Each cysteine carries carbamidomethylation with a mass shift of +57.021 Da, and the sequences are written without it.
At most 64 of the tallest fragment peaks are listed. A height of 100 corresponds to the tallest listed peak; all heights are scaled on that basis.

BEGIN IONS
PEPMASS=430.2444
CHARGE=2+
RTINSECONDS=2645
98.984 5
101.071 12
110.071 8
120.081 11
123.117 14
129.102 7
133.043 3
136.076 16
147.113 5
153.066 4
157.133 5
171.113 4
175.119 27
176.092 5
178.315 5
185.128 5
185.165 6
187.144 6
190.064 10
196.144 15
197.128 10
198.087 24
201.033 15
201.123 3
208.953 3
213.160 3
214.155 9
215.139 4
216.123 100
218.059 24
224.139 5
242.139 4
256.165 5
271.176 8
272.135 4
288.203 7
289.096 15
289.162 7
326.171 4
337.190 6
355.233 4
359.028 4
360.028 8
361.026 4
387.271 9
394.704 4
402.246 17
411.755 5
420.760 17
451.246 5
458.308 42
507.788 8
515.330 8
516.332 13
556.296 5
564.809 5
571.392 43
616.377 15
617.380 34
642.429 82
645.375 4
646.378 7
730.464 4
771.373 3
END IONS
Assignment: GCALAVLR 75%; else GCAIAVLR 25%
The sequence fits with Ile and with Leu.
Peak labels, assuming the first: 133.043 = imm. C(cam), 175.119 = y1, 190.064 = a2, 218.059 = b2, 256.165 = internal ALA, 271.176 = y2-NH3, 288.203 = y2, 289.096 = b3, 355.233 = internal ALAV, 387.271 = y3, 458.308 = y4, 571.392 = y5, 642.429 = y6

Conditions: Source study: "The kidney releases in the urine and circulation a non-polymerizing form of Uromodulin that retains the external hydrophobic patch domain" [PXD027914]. Recorded for this sample: organism: Homo sapiens; method: Orbitrap Fusion Lumos, trypsin digest, EThcD. Digestion of the proteins employed trypsin. These are HCD spectra.